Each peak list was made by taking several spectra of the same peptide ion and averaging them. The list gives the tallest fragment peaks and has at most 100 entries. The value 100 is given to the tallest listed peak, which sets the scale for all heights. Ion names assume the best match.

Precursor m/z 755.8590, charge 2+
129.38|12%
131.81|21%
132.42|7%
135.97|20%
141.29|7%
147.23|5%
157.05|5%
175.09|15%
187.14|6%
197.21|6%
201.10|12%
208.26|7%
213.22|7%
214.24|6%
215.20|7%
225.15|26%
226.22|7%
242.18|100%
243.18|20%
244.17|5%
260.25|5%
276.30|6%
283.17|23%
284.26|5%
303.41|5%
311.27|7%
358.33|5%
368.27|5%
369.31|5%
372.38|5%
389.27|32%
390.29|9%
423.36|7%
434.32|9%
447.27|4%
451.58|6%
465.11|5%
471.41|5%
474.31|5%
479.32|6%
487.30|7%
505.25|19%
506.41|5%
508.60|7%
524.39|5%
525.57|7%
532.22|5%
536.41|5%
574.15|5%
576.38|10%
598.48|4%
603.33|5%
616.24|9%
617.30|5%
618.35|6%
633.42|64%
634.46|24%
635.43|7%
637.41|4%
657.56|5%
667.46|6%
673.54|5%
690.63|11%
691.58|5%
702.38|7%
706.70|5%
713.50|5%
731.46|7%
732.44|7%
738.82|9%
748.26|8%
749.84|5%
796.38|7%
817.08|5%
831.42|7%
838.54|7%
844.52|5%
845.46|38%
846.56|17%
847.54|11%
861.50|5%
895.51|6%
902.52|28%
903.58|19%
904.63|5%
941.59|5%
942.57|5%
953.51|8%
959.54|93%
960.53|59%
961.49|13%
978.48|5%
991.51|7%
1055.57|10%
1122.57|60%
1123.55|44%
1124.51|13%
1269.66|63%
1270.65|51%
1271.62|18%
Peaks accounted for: 242.18: b2, 959.54: y10, 633.42: y6, 1269.66: y12, 1122.57: y11, 960.53: y10 13C, 1270.65: y12 13C, 1123.55: y11 13C, 845.46: y8, 389.27: b3, 902.52: y9, 225.15: b2-NH3, 634.46: y6 13C, 505.25: y4, 903.58: y9 13C, 846.56: y8 13C, 175.09: y1, 576.38: y5, 390.29: b3 13C, 434.32: y3, 731.46: y7-NH3, 487.30: y4-H2O, 372.38: b3-NH3, 978.48: a10, 506.41: y4 13C, 861.50: b8-NH3, 524.39: a4
Peptide call: LQFYGGPDGAAMQR, probability 0.99
PTMs: none
Chemical formula: C66H99N19O20S
Cleavages seen: 10 of 13
Residues the ladder does not order: L1-Q2, P7-D8, M12-Q13

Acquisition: The origin of the sample is Zea mays. Which fragmentation method? HCD. MS2 resolution: low (0.5 m/z tolerance).